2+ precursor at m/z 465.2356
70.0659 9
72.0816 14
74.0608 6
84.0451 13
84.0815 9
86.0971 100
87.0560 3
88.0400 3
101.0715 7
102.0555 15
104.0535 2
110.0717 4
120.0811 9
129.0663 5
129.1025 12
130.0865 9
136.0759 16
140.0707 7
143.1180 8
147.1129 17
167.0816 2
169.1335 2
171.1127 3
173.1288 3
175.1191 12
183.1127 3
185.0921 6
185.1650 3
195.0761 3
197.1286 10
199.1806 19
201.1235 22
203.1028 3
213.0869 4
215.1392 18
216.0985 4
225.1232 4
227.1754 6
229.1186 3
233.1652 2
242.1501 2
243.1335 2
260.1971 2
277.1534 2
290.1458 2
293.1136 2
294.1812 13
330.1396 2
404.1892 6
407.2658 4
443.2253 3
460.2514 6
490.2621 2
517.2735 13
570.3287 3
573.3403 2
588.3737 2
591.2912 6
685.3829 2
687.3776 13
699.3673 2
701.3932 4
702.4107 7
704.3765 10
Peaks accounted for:
147.11,y1
294.18,y2
407.27,y3
570.33,y4
699.37,y5
129.10,y1-H2O
130.09,y1-NH3
277.15,y2-NH3
213.09,b2-H2O
102.06,a1
203.10,a2
74.06,imm T
84.05,imm E-H2O
84.08,imm K-NH3
86.10,imm L/I
120.08,imm F
136.08,imm Y
Best match: ETEYLFK 99%
Modifications: none | Intensity explained: 46% | Cleavages seen: 5 of 6 | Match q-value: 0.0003 | Order taken from the database: E1-T2

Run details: Peptides were generated by digestion with trypsin. The peptide ions were fragmented by HCD.